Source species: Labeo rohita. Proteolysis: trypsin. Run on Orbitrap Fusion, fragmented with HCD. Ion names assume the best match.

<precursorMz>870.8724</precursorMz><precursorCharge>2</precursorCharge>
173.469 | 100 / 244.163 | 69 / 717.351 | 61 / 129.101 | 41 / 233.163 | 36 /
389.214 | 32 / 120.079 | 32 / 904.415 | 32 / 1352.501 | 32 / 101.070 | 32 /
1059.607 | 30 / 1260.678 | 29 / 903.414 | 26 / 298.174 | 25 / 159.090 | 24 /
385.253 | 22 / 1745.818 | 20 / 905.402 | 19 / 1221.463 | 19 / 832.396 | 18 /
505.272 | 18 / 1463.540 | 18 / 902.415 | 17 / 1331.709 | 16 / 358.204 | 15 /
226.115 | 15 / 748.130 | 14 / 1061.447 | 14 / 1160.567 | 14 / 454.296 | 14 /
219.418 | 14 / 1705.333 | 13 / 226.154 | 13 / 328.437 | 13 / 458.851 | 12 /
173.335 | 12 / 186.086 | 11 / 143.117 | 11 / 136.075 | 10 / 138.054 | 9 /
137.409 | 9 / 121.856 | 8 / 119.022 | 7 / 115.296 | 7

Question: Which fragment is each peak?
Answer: 244.163 [y(2) +PK], 358.204 [y(3) +N], 505.272 [y(4) +F], 717.351 [y(6) +PD], 1061.447 [y(9) +NDD], 1221.463 [y(10) +C(cam)], 1352.501 [y(11) +M], 389.214 [b(3) +FLQ], 129.101 [y(1)-H2O], 226.154 [y(2)-H2O], 1463.540 [y(12)-NH3], 233.163 [a(2)], 101.070 [immonium Q], 120.079 [immonium F]

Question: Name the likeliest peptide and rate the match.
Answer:
1. FLQMC(cam)NDDPDFNPK (firm)

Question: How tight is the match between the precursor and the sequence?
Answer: A theoretical m/z of 870.8714 puts the error at +1.1 ppm.

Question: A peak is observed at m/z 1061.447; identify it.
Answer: m/z 1061.447: y(9), the last 9 residues (NDDPDFNPK), charge 1+.